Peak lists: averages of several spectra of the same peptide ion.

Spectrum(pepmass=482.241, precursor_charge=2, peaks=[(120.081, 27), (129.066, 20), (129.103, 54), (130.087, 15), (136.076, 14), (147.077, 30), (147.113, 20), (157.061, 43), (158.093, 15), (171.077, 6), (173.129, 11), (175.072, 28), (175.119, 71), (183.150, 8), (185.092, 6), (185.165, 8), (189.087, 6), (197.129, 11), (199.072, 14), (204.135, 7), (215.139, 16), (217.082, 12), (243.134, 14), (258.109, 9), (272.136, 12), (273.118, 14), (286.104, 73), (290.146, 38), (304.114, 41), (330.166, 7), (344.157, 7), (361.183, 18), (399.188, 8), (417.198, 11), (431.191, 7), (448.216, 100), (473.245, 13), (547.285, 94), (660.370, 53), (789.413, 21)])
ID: SSELVSAN[+0.9840]R, probability 99%
Explained intensity: 77%
Backbone bonds with an ion: 7 of 8
Stretches of unproven order: none
Annotation: {"a_2": 147.077, "b_2-H2O": 157.061, "y_1-NH3": 158.093, "b_2": 175.072, "y_1": 175.119, "int(SE-CO)": 189.087, "int(SE-H2O)": 199.072, "int(EL-CO)": 215.139, "int(SE)": 217.082, "int(EL)": 243.134, "y_2-H2O": 272.136, "y_2-NH3": 273.118, "b_3-H2O": 286.104, "y_2": 290.146, "b_3": 304.114, "int(SEL)": 330.166, "y_3-NH3": 344.157, "y_3": 361.183, "b_4-H2O": 399.188, "b_4": 417.198, "y_4-NH3": 431.191, "y_4": 448.216, "y_5": 547.285, "y_6": 660.370, "y_7": 789.413}

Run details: The material is from Escherichia coli. Peptide fragmentation: HCD.